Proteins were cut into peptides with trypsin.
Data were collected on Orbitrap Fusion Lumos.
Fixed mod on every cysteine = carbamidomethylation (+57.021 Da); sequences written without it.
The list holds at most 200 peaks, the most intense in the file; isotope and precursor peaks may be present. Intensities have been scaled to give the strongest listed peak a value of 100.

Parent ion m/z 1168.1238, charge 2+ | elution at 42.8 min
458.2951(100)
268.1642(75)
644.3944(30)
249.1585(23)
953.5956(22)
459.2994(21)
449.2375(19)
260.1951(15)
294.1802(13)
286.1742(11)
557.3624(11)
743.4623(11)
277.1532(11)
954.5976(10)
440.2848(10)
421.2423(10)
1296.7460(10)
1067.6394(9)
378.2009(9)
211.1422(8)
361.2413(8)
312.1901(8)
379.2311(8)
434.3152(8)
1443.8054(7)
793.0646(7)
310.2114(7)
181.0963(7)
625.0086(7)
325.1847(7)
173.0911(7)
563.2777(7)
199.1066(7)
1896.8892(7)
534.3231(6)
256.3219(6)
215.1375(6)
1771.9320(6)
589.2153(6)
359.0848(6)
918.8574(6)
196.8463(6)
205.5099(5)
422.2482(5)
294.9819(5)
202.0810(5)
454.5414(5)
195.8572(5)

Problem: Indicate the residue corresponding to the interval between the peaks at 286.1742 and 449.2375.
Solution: A difference of 163.0633 is observed; it matches tyrosine (Y), residue mass 163.0633.

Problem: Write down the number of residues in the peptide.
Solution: Residue count: 21.

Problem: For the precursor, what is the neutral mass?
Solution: 2334.233 Da = 2 × (m/z − 1.00728).

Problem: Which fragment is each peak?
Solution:
260.20 → y2 +LK
361.24 → y3 +T
458.30 → y4 +P
557.36 → y5 +V
644.39 → y6 +S
743.46 → y7 +V
953.60 → y9 +PI
1067.64 → y10 +N
534.32 → y10++
1296.75 → y12 +TQ
1443.81 → y13 +F
173.09 → b2 +AT
286.17 → b3 +L
449.24 → b4 +Y
440.28 → y4-H2O
268.16 → b3-H2O
421.24 → a4
181.10 → internal-PT-H2O
199.11 → internal-PT
202.08 → internal-NS
211.14 → internal-PI
215.14 → internal-TL
249.16 → internal-LY-CO
277.15 → internal-LY
294.18 → internal-PTL-H2O
310.21 → internal-PIV
312.19 → internal-PTL
325.18 → internal-NPI
378.20 → internal-TLY
422.25 → a4 iso1
459.30 → y4 iso1
954.60 → y9 iso1

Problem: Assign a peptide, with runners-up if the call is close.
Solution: ATLYINSEFTQNPIVSVPTLK (firm, 99%)

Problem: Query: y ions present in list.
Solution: y2, y3, y4, y5, y6, y7, y9, y10, y12 and y13.

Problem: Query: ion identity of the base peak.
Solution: That peak, m/z 458.2951, is y4: the last 4 residues (PTLK), charge 1+.